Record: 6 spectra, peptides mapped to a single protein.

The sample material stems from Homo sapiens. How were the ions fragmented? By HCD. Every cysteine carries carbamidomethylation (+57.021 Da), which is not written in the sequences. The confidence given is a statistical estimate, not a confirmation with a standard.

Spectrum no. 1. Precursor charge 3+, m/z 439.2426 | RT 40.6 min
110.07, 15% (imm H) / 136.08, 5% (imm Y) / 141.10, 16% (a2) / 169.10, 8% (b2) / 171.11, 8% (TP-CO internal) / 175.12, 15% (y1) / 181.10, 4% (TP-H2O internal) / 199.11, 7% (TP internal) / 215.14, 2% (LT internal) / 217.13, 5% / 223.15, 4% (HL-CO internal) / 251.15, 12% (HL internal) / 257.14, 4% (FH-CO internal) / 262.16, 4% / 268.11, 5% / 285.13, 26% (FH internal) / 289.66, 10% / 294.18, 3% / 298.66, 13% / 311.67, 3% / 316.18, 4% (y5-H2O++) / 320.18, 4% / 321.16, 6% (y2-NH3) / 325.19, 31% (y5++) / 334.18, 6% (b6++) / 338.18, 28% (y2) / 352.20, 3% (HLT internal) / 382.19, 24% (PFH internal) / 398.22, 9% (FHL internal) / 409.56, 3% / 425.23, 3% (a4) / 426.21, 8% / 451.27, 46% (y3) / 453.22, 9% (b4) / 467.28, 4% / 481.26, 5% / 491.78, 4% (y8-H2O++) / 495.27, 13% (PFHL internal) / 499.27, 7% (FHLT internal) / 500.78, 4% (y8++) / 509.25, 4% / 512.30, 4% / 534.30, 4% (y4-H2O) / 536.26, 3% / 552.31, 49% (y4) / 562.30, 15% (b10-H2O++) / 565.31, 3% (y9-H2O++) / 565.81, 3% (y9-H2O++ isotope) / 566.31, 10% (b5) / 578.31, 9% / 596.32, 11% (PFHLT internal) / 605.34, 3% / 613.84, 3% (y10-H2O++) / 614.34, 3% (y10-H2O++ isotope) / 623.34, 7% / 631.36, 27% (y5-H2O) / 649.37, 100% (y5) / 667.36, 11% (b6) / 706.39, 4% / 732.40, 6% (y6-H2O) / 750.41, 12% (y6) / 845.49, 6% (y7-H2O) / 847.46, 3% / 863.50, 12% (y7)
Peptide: APFHLTPTLYR (confidence 99%)

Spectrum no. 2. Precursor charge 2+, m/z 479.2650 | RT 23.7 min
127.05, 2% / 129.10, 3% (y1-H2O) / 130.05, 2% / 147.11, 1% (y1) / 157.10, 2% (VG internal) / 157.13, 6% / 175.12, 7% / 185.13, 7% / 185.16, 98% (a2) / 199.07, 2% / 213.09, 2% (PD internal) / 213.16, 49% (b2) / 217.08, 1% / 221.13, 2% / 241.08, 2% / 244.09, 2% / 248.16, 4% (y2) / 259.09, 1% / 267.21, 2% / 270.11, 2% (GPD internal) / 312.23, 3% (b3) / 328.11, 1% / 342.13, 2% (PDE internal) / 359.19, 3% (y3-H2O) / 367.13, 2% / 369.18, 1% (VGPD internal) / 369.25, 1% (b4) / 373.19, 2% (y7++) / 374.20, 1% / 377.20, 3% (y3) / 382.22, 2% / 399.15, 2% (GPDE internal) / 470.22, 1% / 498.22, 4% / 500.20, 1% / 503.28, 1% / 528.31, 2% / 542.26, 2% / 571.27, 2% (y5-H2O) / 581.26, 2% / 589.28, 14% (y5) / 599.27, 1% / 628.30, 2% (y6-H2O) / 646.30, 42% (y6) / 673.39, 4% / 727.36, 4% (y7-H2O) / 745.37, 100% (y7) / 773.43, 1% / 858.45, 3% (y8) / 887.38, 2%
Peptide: VIVGPDETK (confidence 99%)

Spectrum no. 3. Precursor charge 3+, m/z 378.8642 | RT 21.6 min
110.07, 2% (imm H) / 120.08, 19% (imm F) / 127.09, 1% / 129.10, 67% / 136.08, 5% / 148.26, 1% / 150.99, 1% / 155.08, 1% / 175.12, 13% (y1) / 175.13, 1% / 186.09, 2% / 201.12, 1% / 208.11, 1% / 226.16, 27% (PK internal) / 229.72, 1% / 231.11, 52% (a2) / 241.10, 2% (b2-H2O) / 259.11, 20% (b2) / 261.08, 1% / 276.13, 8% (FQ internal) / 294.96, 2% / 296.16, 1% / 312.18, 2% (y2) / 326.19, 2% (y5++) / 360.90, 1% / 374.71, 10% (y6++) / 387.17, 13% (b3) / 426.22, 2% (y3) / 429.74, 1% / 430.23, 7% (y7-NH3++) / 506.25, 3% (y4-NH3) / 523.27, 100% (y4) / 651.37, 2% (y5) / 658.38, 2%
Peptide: (pyro)-QFQPKPNHR (confidence 99%)

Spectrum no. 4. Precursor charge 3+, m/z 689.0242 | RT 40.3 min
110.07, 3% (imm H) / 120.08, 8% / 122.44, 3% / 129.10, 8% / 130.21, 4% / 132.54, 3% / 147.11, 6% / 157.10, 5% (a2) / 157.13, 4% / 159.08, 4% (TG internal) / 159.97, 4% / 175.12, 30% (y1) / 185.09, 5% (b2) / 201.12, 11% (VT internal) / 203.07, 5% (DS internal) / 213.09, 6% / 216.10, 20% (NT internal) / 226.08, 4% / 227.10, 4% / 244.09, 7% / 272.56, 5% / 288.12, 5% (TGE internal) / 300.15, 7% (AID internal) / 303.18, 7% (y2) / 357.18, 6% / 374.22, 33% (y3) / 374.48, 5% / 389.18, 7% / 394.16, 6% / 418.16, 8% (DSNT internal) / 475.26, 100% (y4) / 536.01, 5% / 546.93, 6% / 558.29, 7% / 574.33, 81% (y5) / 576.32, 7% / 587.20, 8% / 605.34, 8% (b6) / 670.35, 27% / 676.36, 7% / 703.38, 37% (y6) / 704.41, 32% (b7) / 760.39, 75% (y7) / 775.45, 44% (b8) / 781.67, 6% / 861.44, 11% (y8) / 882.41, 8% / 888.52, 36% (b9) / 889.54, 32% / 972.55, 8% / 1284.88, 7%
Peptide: SPVAHLVAIDSNTGEVTAQR (confidence 99%)

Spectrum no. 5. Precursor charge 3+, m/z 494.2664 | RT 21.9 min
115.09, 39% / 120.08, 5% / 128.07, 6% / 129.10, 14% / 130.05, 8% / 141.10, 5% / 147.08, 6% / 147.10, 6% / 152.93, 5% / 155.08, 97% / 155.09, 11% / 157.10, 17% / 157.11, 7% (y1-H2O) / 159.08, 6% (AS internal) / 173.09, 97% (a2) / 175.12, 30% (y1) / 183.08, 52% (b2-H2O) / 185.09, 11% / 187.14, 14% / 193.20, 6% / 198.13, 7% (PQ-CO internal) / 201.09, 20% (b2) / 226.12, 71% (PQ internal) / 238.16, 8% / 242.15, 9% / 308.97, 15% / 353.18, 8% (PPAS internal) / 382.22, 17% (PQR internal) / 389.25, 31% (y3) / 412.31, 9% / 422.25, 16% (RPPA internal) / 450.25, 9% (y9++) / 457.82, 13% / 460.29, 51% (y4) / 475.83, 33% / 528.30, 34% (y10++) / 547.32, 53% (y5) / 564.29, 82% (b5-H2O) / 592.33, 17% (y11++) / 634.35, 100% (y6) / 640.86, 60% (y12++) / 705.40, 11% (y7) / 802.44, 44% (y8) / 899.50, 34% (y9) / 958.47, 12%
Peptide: EAPQRPPASSATLR (confidence 99%)

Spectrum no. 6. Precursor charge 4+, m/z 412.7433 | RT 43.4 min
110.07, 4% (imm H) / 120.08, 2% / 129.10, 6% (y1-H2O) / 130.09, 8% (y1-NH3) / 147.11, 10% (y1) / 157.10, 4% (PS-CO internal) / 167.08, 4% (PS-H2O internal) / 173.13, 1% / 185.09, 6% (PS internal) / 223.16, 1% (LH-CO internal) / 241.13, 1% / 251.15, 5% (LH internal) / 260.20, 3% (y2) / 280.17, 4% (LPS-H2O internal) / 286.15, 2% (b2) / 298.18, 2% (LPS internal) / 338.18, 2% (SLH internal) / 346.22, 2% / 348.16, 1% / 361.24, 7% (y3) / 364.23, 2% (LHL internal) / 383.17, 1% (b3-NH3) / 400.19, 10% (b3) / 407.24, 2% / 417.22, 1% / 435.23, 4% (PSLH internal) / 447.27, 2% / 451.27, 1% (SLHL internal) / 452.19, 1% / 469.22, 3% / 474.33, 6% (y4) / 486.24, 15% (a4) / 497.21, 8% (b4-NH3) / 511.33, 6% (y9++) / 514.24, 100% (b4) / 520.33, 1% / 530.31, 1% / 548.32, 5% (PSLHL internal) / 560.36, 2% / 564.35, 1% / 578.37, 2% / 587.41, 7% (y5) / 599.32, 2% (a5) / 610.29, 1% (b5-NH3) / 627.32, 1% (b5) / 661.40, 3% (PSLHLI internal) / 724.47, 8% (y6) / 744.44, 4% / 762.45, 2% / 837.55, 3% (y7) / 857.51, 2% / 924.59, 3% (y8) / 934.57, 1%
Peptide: RENNLPSLHLITIK (confidence 99%)

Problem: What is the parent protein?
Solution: Protocadherin-12 (PCDH12, Q9NPG4).

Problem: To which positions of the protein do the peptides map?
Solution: VIVGPDETK (184-192), RENNLPSLHLITIK (470-483), SPVAHLVAIDSNTGEVTAQR (502-521), APFHLTPTLYR (814-824), EAPQRPPASSATLR (898-911), QFQPKPNHR (973-981).

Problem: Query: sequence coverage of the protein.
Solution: 7%, that is 77 of 1184 residues.